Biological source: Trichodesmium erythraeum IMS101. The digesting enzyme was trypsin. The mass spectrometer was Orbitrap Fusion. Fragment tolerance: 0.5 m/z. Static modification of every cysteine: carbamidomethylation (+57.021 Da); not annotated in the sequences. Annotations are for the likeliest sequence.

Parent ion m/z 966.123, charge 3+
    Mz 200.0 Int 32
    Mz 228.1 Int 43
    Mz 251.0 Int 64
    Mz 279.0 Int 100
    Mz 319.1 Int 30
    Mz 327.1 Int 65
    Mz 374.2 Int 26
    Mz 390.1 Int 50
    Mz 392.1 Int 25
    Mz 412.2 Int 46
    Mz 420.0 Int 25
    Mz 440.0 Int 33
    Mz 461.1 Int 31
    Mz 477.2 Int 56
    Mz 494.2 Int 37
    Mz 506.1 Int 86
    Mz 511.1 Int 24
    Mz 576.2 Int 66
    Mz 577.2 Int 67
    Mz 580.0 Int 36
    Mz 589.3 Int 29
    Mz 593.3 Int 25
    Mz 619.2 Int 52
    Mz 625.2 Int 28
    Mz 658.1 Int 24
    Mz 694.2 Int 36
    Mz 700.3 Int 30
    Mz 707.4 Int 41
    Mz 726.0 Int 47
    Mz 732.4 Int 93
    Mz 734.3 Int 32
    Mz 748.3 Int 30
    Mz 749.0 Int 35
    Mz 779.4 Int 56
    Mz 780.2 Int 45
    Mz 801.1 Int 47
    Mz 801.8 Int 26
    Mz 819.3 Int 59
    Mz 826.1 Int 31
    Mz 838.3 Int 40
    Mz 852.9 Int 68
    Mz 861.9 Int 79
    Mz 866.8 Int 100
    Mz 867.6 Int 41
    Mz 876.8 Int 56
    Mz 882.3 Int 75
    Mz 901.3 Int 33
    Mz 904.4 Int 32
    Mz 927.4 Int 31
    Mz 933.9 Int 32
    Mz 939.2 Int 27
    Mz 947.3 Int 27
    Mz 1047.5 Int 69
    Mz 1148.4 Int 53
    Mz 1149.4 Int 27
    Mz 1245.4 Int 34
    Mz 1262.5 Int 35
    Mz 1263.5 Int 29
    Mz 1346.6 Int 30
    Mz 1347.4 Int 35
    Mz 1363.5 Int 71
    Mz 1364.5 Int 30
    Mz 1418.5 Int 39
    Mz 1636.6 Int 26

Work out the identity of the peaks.
319.1 -> y3, 390.1 -> y4, 477.2 -> y5, 576.2 -> y6, 732.4 -> y8, 1047.5 -> y11, 1148.4 -> y12, 1262.5 -> y13, 1363.5 -> y14, 1636.6 -> y17, 279.0 -> b2, 392.1 -> b3, 506.1 -> b4, 619.2 -> b5, 374.2 -> b3-H2O, 901.3 -> b8-NH3, 251.0 -> a2, 819.3 -> y9 or y17++, 1149.4 -> y12 isotope, 1263.5 -> y13 isotope, 1364.5 -> y14 isotope

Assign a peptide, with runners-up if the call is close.
DYINISDPDNITTATNTNNSGVVSAGSR [secure, 99%]

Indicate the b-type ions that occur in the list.
b2, b3, b4 and b5.

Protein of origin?
Hemolysin-type calcium-binding region (Tery_3470, Q10YW4), residues 558 to 585.

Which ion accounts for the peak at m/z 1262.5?
The ion at m/z 1262.5 is y13, corresponding to the last 13 residues (NTNNSGVVSAGSR), charge 1+.